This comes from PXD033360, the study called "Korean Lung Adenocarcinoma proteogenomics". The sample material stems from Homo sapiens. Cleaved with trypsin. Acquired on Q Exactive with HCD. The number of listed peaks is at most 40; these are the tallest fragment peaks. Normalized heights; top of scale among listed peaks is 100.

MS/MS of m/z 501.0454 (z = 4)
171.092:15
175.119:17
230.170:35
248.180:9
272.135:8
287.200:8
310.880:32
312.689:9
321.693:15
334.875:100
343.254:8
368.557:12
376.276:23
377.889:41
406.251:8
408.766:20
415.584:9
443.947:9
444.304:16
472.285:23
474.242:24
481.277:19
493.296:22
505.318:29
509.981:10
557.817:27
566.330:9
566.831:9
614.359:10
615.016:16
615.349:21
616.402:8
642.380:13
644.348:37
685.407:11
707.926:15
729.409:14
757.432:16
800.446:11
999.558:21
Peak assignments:
175.119 y1
230.170 tag ion
272.135 y2-NH3
334.875 b5 3+
377.889 b6 3+
415.584 b7 3+
472.285 b9 3+
474.242 y4
493.296 b5-NH3 2+
509.981 b10 3+
557.817 b6-NH3 2+
566.330 b6 2+
566.831 b6 2+ 13C
614.359 b7-NH3 2+
644.348 y6
707.926 b9 2+
757.432 y7
999.558 y9
Top hit: [+229.1629]-GSRK[+229.1629]DEILGIANNR
Estimated confidence: 0.99
Alternative assignments: none
Chemical formula: C79[13C]8H151N25[15N]2O26
Precursor mass error: -0.4 ppm
Source protein: Fermitin family homolog 3 (FERMT3, Q86UX7)
Position in protein: 564-577
Organism: Homo sapiens
Neutral mass: 2000.152 Da